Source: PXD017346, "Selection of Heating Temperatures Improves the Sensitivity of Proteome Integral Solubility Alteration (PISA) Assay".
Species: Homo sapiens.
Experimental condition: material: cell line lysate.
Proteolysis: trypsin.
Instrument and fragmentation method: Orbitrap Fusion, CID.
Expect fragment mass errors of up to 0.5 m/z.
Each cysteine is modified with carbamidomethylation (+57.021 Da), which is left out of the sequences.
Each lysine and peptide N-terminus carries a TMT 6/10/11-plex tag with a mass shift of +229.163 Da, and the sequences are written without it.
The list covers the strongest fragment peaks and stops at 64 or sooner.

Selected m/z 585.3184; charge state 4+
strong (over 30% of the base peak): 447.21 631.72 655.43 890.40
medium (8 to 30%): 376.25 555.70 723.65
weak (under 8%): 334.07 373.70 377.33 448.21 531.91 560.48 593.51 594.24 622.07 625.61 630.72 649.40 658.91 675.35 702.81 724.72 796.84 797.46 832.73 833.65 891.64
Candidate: FHNLEGFLEEFADIAK - near certain, 99%
Mods: only the fixed ones
Chemical formula: C104[13C]8H166N22[15N]2O30
Monoisotopic mass: 2337.2411 Da
Precursor mass error: +1.5 ppm
Share of listed intensity explained: 40%
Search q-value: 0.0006
Protein's organism: Homo sapiens
Fragment assignments: 376.25 y1, 447.21 y2, 448.21 y2 M+1, 560.48 y3, 594.24 b8^2, 658.91 b9^2, 675.35 y4, 723.65 b10^2, 832.73 b12^2, 890.40 b13^2